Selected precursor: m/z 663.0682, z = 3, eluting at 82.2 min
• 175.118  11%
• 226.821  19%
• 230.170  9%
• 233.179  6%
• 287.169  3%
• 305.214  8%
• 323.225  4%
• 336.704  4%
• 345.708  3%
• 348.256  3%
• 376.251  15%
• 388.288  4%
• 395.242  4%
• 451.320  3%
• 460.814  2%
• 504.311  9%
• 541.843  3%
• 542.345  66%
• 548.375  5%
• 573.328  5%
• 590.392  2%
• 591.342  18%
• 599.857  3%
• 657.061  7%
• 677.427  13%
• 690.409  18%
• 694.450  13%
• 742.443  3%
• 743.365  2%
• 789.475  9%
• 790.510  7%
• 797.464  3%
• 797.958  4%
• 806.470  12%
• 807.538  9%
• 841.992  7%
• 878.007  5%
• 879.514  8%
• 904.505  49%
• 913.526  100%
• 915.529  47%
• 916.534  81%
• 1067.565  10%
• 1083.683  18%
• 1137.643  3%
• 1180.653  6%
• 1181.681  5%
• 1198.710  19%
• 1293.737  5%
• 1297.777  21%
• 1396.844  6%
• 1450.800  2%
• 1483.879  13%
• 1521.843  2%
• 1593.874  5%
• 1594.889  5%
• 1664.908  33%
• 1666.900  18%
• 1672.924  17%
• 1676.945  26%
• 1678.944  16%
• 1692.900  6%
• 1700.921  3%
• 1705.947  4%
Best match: (tmtpro)-ELIEDYLRISK(tmtpro)
Match confidence: tentative
Lower-ranked matches: (tmtpro)-ELIEDYLIRSK(tmtpro) - doubtful
These differ by one swap of neighbours.
Assigned peaks, assuming the first: {"cleaved tag": 305.214, "y1": 451.320, "y5(2+)": 460.814, "y6(2+)": 542.345, "y7-NH3(2+)": 591.342, "y7(2+)": 599.857, "precursor-H2O(3+)": 657.061, "b4": 789.475, "y4-NH3": 790.510, "y4": 807.538, "b5": 904.505, "b6": 1067.565, "y6": 1083.683, "b7": 1180.653, "y7-NH3": 1181.681, "y7": 1198.710}

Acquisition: The peptides result from digestion with trypsin. Instrument of acquisition: Orbitrap Fusion Lumos.